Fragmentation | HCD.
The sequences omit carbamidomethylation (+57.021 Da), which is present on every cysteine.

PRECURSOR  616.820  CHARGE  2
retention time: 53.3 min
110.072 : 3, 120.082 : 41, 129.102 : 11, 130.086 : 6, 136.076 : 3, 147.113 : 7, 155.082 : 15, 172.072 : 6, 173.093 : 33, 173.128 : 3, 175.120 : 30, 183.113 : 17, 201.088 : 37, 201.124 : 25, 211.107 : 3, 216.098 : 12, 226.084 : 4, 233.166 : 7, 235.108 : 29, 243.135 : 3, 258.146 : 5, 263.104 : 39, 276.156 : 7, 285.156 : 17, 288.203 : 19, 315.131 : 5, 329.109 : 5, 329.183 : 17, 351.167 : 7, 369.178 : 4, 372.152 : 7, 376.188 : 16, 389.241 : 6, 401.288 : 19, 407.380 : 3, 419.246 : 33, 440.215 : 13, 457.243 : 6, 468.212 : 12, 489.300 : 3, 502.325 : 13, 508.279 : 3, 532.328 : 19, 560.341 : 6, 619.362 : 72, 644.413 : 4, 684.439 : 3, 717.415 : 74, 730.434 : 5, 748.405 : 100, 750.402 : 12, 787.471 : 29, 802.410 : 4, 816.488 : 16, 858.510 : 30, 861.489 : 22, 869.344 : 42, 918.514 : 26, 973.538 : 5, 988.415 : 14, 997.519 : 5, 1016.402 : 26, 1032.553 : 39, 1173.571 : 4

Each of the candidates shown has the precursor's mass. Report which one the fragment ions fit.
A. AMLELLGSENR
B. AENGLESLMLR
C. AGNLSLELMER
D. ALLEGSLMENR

B

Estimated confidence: 0.99
Ion assignments:
| m/z | ion |
|---|---|
| 172.072 | internal NG |
| 173.093 | a2 |
| 173.128 | internal SL-CO |
| 175.120 | y1 |
| 183.113 | internal SL-H2O |
| 201.088 | b2 |
| 201.124 | internal SL |
| 243.135 | internal LE |
| 285.156 | internal NGL |
| 288.203 | y2 |
| 315.131 | b3 |
| 372.152 | b4 |
| 419.246 | y3 |
| 468.212 | b5-NH3 |
| 532.328 | y4 |
| 619.362 | y5 |
| 748.405 | y6 |
| 861.489 | y7 |
| 918.514 | y8 |
| 1032.553 | y9 |